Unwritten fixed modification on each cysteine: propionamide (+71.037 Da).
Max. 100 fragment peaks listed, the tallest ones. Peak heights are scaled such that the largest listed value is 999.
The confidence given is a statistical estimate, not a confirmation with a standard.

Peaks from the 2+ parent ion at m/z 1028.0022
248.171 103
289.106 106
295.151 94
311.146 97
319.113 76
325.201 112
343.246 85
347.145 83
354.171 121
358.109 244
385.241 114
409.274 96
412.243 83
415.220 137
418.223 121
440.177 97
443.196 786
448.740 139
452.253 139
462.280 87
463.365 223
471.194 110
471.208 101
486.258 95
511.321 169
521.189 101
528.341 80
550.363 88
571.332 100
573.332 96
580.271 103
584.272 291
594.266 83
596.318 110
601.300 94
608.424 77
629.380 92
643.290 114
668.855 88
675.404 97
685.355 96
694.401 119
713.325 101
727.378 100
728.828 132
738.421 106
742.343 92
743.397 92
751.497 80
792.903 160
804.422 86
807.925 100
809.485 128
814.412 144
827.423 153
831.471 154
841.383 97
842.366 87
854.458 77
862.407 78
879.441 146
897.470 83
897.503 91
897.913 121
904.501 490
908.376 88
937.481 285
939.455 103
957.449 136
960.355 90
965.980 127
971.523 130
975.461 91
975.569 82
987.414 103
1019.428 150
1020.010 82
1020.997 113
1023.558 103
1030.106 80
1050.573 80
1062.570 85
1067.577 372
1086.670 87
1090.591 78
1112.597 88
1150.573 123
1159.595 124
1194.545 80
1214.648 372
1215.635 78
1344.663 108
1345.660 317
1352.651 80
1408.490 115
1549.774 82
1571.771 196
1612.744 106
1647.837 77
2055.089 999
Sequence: [Gln->pyro-Glu]-QMDLLQEFYETTLEALK
Reliability: 90%
Modifications: cyclisation to pyroglutamate on the N-terminus; Error: -1.0 ppm; Bonds covered: 6 of 16; From protein: COP9 signalosome complex subunit 2 (COPS2, P61201); Location: 124-140
Fragment assignments: [(904.501, "y8"), (1067.577, "y9"), (1214.648, "y10"), (792.903, "y13++"), (358.109, "b3"), (471.194, "b4"), (584.272, "b5"), (841.383, "b7"), (727.378, "y12-H2O++"), (443.196, "a4")]

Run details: This one is from Homo sapiens. Protease for the digest: trypsin. Note that the instrument was timsTOF Pro.